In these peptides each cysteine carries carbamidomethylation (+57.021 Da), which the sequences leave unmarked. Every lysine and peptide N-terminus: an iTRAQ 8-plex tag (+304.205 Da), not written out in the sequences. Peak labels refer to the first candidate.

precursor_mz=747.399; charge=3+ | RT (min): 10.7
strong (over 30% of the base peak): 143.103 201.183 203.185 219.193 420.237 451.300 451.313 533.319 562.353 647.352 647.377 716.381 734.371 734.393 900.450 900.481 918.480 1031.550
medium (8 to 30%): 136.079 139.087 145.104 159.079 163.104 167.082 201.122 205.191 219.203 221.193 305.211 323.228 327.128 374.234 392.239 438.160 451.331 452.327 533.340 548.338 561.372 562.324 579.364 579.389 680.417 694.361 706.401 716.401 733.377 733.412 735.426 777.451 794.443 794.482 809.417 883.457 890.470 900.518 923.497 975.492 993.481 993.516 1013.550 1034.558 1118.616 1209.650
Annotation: 451.313 -> y1 +K, 579.364 -> y2 +Q, 680.417 -> y3 +T, 794.482 -> y4 +N, 923.497 -> y5 +E, 1209.650 -> y8 +SAQ, 420.237 -> b1 +D, 533.319 -> b2 +L, 647.377 -> b3 +N, 734.393 -> b4 +S, 918.480 -> b6 +PS, 1031.550 -> b7 +I, 1118.616 -> b8 +S, 562.353 -> y2-NH3, 777.451 -> y4-NH3, 1034.558 -> y6-NH3, 716.381 -> b4-H2O, 900.481 -> b6-H2O, 1013.550 -> b7-H2O, 392.239 -> a1, 706.401 -> a4, 305.211 -> cleaved tag
Assignment: DLNSPSISAQENTQK, 99%
Modifications: only the fixed ones
Formula: C80[13C]14H158N26[15N]2O34
Monoisotopic mass: 2239.1906 Da
Intensity explained: 43%
Cleavages seen: 12 of 14
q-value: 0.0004
Neutral mass: 2239.175 Da

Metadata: Sample origin: Arachis hypogaea. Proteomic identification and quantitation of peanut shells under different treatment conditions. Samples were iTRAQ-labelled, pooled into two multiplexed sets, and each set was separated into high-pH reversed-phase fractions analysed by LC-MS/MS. Conditions of this sample: run type: fraction series; material: shell; extract: high-pH reversed-phase peptide fraction; itraq channels: mixed treatment conditions. Protease for the digest: trypsin. The instrument in this experiment was TripleTOF 5600.